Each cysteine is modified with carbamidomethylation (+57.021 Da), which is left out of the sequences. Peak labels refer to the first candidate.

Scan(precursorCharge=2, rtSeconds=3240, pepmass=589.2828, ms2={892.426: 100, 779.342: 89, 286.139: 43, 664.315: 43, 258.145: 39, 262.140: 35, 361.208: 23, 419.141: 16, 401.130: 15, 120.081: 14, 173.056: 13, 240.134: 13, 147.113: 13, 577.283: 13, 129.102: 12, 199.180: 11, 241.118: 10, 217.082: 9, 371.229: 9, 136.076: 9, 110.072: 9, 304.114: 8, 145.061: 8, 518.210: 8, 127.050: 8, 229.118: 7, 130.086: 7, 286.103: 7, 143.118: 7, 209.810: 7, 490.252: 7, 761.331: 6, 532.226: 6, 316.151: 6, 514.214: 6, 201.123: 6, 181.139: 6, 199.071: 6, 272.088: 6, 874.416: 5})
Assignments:
147.113: y1 +K
262.140: y2 +D
361.208: y3 +V
490.252: y4 +E
577.283: y5 +S
664.315: y6 +S
779.342: y7 +D
892.426: y8 +L
173.056: b2 +N[+0.9840]G
286.139: b3 +I
129.102: y1-18
130.086: y1-17
761.331: y7-18
874.416: y8-18
145.061: a2
258.145: a3
199.071: internal-SE-18
201.123: internal-LD-28
217.082: internal-SE
229.118: internal-LD
286.103: internal-SSE-18
304.114: internal-SSE
316.151: internal-LDS
419.141: internal-DSSE
Peptide matches:
  N[+0.9840]GILDSSEVDK, 0.99
Chemical formula: C48H80N12O22
Mass error: +0.0 ppm
Explained intensity: 79%
Bonds covered: 9 of 10
Protein: Diacylglycerol kinase alpha (DGKA, P23743)
Measured neutral mass: 1176.551 Da
Residues the ladder does not order: N1-G2

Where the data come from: The biological material was derived from Homo sapiens. Sample conditions: material: T lymphocyte nuclei; extract: TiO2 phosphopeptide enrichment; silac mix: resting vs IL-2 stimulated 5 min. Peptides were generated by digestion with trypsin. Fragmentation = HCD.